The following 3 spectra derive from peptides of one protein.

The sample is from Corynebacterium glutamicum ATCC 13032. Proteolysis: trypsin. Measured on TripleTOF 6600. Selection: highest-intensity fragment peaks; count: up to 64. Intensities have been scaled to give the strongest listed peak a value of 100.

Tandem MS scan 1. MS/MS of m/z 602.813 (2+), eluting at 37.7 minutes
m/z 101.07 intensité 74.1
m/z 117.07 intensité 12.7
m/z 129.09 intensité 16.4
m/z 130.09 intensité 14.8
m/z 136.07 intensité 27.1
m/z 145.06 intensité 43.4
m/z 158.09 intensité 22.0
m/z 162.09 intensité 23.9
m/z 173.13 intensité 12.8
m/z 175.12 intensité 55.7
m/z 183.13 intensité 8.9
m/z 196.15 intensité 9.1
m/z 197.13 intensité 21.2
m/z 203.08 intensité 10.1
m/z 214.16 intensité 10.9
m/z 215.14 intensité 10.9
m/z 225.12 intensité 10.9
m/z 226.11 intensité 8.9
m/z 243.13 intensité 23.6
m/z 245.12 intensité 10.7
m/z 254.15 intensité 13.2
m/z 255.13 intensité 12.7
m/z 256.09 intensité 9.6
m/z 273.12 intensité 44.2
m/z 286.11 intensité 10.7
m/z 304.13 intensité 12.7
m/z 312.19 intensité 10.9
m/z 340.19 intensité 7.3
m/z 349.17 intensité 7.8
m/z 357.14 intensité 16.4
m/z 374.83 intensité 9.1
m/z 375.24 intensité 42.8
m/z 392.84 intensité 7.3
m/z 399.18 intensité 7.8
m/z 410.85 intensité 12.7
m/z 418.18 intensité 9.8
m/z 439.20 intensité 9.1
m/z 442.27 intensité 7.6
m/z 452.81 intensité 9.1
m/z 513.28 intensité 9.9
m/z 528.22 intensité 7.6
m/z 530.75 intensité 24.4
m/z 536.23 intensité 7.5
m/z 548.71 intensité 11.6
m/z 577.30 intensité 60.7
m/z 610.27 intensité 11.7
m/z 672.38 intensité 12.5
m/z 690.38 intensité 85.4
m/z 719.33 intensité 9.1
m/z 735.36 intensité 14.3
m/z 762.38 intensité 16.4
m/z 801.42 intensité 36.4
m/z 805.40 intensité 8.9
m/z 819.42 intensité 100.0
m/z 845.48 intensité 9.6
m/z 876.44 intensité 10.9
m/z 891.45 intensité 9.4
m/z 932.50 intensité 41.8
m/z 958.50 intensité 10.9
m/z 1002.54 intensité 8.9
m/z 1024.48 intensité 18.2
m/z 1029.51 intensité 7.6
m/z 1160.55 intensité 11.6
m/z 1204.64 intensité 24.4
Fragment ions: y7+ at 819.42, y6+ at 690.38, imm Q at 101.07, y5+ at 577.30, y1+ at 175.12, b3+ at 273.12, b2+ at 145.06, y3+ at 375.24, y8+ at 932.50, y7-H2O+ at 801.42, y1-NH3+ at 158.09, a2+ at 117.07, y6-H2O+ at 672.38, b3-NH3+ at 256.09
Ranking: {"SGQLELSDTVR": "99%"}

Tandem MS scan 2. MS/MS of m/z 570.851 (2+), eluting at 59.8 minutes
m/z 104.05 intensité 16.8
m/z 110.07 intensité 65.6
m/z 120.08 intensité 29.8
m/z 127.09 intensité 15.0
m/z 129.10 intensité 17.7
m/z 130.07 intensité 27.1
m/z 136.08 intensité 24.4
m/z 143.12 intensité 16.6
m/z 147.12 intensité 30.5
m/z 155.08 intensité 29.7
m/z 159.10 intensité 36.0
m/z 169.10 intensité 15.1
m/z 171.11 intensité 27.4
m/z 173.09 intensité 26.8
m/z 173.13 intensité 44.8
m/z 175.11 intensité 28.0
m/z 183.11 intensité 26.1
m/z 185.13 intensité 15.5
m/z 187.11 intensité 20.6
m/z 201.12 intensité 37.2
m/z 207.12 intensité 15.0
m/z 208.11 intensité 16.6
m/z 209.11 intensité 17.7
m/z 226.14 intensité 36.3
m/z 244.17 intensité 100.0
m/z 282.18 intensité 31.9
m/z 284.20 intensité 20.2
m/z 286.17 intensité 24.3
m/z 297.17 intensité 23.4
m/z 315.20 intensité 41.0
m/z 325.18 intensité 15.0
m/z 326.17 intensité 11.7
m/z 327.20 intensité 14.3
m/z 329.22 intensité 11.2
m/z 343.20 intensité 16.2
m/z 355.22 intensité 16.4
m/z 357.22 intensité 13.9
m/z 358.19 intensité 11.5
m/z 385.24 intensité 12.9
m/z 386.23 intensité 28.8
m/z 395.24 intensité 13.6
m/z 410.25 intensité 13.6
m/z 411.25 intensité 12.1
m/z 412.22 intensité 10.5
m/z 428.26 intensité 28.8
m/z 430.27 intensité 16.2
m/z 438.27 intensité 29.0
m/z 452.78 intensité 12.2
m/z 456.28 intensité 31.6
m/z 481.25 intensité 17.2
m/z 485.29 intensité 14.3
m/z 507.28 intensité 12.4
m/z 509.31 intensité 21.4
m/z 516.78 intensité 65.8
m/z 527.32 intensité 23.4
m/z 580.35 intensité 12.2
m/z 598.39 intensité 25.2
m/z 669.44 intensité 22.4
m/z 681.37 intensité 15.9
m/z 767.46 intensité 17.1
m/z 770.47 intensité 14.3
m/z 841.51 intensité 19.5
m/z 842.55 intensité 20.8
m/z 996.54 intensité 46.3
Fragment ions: y2+ at 244.17, a2+ at 173.13, y3+ at 315.20, b2+ at 201.12, b3-H2O+ at 282.18, y1+ at 147.12, y4+ at 386.23, b2-H2O+ at 183.11, y6+ at 598.39, TAL internal at 286.17, y7+ at 669.44, ALV internal at 284.20, y9+ at 841.51, y8+ at 770.47, TALV internal at 385.24
Ranking: {"LSVATALVAAPK": "99%"}

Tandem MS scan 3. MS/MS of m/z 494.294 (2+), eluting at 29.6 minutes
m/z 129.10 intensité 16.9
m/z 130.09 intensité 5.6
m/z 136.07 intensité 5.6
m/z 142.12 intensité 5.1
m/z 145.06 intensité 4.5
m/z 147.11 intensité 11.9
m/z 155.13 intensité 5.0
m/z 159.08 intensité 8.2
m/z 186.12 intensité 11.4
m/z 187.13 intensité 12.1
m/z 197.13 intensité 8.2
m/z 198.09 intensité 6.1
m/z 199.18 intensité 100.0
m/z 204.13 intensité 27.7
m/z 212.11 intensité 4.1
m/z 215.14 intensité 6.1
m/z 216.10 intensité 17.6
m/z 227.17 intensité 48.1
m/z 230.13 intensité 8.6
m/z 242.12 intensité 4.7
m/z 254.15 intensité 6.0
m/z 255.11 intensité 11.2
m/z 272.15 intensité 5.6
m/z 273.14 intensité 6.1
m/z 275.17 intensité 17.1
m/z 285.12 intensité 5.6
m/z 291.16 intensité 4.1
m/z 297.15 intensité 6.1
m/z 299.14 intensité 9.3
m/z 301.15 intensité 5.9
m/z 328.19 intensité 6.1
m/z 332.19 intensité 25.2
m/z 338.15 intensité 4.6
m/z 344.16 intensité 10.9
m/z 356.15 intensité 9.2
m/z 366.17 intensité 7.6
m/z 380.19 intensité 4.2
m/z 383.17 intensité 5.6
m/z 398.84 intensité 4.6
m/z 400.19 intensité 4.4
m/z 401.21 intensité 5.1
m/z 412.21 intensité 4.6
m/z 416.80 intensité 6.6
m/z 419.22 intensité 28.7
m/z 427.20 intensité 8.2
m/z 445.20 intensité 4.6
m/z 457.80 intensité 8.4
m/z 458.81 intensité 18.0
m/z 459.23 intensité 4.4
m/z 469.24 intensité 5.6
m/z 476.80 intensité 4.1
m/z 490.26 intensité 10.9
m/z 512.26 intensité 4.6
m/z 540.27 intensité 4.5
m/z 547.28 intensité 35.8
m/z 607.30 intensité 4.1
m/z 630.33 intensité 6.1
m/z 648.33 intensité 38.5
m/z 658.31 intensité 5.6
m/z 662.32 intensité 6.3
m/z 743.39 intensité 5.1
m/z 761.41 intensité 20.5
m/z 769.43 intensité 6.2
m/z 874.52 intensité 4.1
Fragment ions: a2+ at 199.18, b2+ at 227.17, y8+ at 648.33, y7+ at 547.28, y5+ at 419.22, y2+ at 204.13, y4+ at 332.19, y9+ at 761.41, y3+ at 275.17, y1-H2O+ at 129.10, y1+ at 147.11, y2-H2O+ at 186.12, y6+ at 490.26, TG internal at 159.08, LT internal at 215.14, y8-H2O+ at 630.33, y1-NH3+ at 130.09, y9-H2O+ at 743.39, SG internal at 145.06
Ranking: {"ILLTGASGAGK": "99%"}

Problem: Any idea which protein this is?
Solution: ABC-type transporter, duplicated ATPase component (Cgl1079, Q8NRH0).

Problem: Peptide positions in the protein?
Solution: ILLTGASGAGK (39-49), SGQLELSDTVR (287-297), LSVATALVAAPK (379-390).

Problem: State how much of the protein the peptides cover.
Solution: Residues covered: 34; residues in the protein: 446; coverage: 8%.